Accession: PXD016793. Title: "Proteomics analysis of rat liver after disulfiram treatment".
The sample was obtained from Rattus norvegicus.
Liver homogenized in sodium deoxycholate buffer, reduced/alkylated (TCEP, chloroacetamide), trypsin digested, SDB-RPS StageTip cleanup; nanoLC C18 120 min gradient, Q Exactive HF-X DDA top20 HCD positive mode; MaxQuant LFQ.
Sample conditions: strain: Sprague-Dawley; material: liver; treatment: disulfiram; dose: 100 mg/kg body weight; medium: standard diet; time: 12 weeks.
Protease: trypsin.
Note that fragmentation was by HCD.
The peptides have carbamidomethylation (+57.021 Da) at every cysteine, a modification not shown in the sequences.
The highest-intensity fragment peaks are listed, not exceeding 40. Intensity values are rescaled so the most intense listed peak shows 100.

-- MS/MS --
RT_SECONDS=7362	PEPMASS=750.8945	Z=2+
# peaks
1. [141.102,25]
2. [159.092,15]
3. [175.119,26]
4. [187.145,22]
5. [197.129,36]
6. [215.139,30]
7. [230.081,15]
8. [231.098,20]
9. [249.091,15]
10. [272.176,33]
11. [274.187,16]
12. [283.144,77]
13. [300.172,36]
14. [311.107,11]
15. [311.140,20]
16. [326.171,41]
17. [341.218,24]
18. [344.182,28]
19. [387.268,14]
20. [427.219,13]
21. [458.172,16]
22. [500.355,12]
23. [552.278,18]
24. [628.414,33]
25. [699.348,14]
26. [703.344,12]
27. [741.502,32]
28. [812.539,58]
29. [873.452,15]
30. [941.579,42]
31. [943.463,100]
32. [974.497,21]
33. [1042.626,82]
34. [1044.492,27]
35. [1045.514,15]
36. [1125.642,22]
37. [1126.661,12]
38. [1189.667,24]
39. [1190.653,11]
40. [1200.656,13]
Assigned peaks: 552.278 is y6+, 699.348 is y7+, 943.463 is y9+, 215.139 is b2+, 344.182 is b3+, 197.129 is b2-H2O+, 326.171 is b3-H2O+, 187.145 is a2+
Possible identities:
  ITELTPFFGYAGGK - 0.90
Molecular formula: C72H105N15O20
Precursor error: +5.6 ppm
Share of listed intensity explained: 26%
Bond coverage: 5 of 13
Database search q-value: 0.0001
Precursor neutral mass: 1499.774 Da
Order not shown by the fragments: I1-T2, L4-T5, P6-F7, G9-K14